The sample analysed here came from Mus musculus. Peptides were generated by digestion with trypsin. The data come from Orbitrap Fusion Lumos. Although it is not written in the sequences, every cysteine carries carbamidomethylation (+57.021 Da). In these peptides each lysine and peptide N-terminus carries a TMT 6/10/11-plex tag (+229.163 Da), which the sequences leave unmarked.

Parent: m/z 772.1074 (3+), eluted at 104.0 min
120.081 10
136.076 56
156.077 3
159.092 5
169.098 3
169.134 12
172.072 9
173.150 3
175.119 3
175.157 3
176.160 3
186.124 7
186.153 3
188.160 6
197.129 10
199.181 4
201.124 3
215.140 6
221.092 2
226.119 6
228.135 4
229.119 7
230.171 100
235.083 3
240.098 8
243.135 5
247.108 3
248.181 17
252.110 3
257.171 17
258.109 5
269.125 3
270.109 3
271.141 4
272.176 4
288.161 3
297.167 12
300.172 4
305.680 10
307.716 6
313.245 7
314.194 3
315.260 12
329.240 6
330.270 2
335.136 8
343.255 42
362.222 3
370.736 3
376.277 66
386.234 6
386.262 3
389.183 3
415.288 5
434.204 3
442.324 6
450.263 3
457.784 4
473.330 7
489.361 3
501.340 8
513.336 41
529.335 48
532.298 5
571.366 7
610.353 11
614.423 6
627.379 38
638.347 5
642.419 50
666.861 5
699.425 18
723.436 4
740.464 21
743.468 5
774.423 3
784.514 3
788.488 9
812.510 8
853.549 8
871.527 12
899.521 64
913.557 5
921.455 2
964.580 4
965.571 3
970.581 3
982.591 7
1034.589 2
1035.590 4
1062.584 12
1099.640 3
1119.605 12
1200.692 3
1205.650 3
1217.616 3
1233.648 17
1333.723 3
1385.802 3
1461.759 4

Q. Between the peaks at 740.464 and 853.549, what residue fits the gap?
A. The spacing comes out at 113.085. That corresponds to leucine or isoleucine (L/I), residue mass 113.084.

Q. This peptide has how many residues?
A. Residues: 15.

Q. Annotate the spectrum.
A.
m/z 376.277: y1 +K
m/z 513.336: y2 +H
m/z 257.171: y2^2
m/z 627.379: y3 +N
m/z 314.194: y3^2
m/z 740.464: y4 +I
m/z 370.736: y4^2
m/z 853.549: y5 +I
m/z 982.591: y6 +E
m/z 343.255: b1 +L
m/z 529.335: b2 +W
m/z 642.419: b3 +I
m/z 899.521: b5 +EQ
m/z 1062.584: b6 +Y
m/z 1119.605: b7 +G
m/z 1233.648: b8 +N
m/z 1461.759: b10 +VE
m/z 610.353: y3-NH3
m/z 305.680: y3-NH3^2
m/z 723.436: y4-NH3
m/z 362.222: y4-NH3^2
m/z 964.580: y6-H2O
m/z 965.571: y6-NH3
m/z 315.260: a1
m/z 501.340: a2
m/z 614.423: a3
m/z 871.527: a5
m/z 1034.589: a6
m/z 1205.650: a8
m/z 172.072: int GN
m/z 201.124: int VE-CO
m/z 215.140: int IE-CO
m/z 221.092: int YG
m/z 228.135: int IN
m/z 229.119: int VE
m/z 240.098: int EQ-H2O
m/z 243.135: int IE
m/z 252.110: int NH
m/z 258.109: int EQ
m/z 271.141: int GNV
m/z 272.176: int WI-CO
m/z 300.172: int WI
m/z 335.136: int YGN
m/z 434.204: int YGNV
m/z 136.076: imm. Y
m/z 159.092: imm. W
m/z 230.171: cleaved tag

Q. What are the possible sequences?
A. LWIEQYGNVEIINHK, 99%